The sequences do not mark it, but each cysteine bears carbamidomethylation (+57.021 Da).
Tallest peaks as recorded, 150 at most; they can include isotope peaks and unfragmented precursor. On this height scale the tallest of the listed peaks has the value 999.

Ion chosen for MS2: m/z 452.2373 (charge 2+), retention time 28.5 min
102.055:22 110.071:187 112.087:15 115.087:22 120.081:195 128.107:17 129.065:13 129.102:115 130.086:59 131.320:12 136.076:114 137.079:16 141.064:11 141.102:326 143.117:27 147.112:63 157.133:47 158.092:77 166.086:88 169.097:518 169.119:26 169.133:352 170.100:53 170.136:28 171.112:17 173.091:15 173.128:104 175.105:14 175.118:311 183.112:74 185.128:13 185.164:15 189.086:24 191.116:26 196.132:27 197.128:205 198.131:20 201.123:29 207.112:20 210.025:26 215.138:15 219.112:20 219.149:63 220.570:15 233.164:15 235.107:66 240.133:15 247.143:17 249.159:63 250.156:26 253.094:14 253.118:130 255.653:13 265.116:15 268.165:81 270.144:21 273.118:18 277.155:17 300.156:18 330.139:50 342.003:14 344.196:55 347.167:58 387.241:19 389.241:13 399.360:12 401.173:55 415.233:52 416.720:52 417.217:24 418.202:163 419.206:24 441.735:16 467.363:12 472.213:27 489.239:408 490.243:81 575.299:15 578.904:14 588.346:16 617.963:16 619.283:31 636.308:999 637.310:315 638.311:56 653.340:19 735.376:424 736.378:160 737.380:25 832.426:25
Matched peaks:
112.09 imm R-NH3
120.08 imm F
129.07 int(AG)
141.10 a2+
158.09 y1-NH3+
169.10 b2+
169.13 int(PV-CO)
170.10 b2+ isotope
170.14 int(PV-CO) isotope
175.12 y1+
191.12 int(FA-CO)
197.13 int(PV)
198.13 int(PV) isotope
219.11 int(FA)
219.15 int(VF-CO)
247.14 int(VF)
250.16 b3-H2O+
268.17 b3+
273.12 y2-NH3+
330.14 y3-NH3+
344.20 int(PVF)
347.17 y3+
387.24 a4+
401.17 y4-NH3+
415.23 b4+
416.72 y8++
418.20 y4+
419.21 y4+ isotope
472.21 y5-NH3+
489.24 y5+
490.24 y5+ isotope
619.28 y6-NH3+
636.31 y6+
637.31 y6+ isotope
638.31 y6+ 2nd isotope
735.38 y7+
736.38 y7+ isotope
737.38 y7+ 2nd isotope
832.43 y8+
Hits:
  APVFAAGDR, 99%
Modifications: none
Chemical formula: C40H62N12O12
Calculated mass: 902.4610 Da
Precursor error: -1.1 ppm
Cleavages seen: 7 of 8
Precursor neutral mass: 902.460 Da
Specificity: one end was not made by the enzyme
Residues whose order the peaks leave open: G7-D8

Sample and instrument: Peptides were generated by digestion with trypsin. Spectra were acquired on Q Exactive.